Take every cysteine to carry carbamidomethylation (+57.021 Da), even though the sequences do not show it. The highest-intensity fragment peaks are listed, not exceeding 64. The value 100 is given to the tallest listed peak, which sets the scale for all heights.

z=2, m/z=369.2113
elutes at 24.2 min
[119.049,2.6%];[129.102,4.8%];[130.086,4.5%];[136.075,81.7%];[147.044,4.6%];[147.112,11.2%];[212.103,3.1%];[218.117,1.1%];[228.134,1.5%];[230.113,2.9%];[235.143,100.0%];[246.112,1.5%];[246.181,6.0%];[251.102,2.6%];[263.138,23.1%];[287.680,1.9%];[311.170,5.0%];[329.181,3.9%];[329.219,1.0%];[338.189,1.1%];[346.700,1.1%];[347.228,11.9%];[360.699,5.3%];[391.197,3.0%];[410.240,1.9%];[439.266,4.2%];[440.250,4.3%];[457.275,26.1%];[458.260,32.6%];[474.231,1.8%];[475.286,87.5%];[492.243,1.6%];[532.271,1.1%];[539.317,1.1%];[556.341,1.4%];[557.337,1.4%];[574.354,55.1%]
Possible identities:
- YVQTVK (confident, 99%)
Mods: none
Monoisotopic mass: 736.4119 Da
Error: -5.3 ppm
From protein: Annexin A1 (ANXA1, P04083)
Protein's organism: Homo sapiens
Order not fixed by the main ion series: none
Ion assignments: 129.102 y1-H2O, 130.086 y1-NH3, 136.075 Y immonium, 147.112 y1, 212.103 internal QT-H2O, 228.134 internal VQ, 230.113 internal QT, 235.143 a2, 246.181 y2, 263.138 b2, 287.680 y5(2+), 311.170 internal VQT-H2O, 329.181 internal VQT, 329.219 y3-H2O, 347.228 y3, 360.699 precursor-NH3(2+), 391.197 b3, 457.275 y4-H2O, 458.260 y4-NH3, 474.231 b4-H2O, 475.286 y4, 492.243 b4, 556.341 y5-H2O, 574.354 y5

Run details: The sample was prepared from Homo sapiens. Dissociation method: HCD.